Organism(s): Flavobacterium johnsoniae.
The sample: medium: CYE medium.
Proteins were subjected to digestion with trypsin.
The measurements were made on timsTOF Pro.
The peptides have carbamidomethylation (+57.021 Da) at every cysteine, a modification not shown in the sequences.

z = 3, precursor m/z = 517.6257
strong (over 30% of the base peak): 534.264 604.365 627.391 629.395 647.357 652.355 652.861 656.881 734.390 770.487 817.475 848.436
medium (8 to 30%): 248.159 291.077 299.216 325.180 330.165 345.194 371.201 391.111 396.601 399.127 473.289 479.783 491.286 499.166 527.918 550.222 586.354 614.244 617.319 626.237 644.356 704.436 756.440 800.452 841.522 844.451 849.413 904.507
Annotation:
248.159,y(2)
491.286,y(4)
604.365,y(5)
817.475,y(7)
904.507,y(8)
371.201,b(3)
534.264,b(4)
647.357,b(5)
734.390,b(6)
848.436,b(7)
652.355,b(11)²⁺
586.354,y(5)-H2O
800.452,y(7)-NH3
Best match: RVDYLSNVLKDTK [99%]
Intensity explained: 52%; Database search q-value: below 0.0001; Protein: ribonucleoside-diphosphate reductase (Fjoh_4066, A5FCJ5); Position in protein: 129-141; Order taken from the database: R1-D3, K10-D11, T12-K13